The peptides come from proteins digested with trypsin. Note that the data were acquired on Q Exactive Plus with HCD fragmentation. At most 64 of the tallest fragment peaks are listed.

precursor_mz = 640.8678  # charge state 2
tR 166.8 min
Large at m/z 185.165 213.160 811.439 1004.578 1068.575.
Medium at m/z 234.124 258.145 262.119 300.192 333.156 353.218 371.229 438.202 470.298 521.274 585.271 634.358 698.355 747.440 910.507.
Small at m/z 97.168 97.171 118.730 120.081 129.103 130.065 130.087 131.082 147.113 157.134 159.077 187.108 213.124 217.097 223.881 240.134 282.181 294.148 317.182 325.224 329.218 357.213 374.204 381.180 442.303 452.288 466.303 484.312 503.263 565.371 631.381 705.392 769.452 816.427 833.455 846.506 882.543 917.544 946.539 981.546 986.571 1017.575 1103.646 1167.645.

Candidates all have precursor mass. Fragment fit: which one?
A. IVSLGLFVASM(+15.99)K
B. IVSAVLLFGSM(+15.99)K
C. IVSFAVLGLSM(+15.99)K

Choose B, IVSAVLLFGSM(+15.99)K. Looking at matched b and y ions, we get 11 for A, 15 for B and 8 for C.

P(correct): 99%
Peaks accounted for: 147.113 = y1+ | 294.148 = y2+ | 381.180 = y3+ | 438.202 = y4+ | 585.271 = y5+ | 698.355 = y6+ | 811.439 = y7+ | 910.507 = y8+ | 981.546 = y9+ | 1068.575 = y10+ | 1167.645 = y11+ | 213.160 = b2+ | 300.192 = b3+ | 371.229 = b4+ | 470.298 = b5+ | 129.103 = y1-H2O+ | 130.087 = y1-NH3+ | 317.182 = y3-CH4SO+ | 374.204 = y4-CH4SO+ | 521.274 = y5-CH4SO+ | 634.358 = y6-CH4SO+ | 747.440 = y7-CH4SO+ | 846.506 = y8-CH4SO+ | 917.544 = y9-CH4SO+ | 1004.578 = y10-CH4SO+ | 1103.646 = y11-CH4SO+ | 282.181 = b3-H2O+ | 353.218 = b4-H2O+ | 452.288 = b5-H2O+ | 565.371 = b6-H2O+ | 882.543 = b9-H2O+ | 185.165 = a2+ | 442.303 = a5+ | 131.082 = int SA-CO | 159.077 = int SA | 187.108 = int VS | 240.134 = int VSA-H2O | 258.145 = int VSA | 357.213 = int VSAV | 120.081 = Imm-F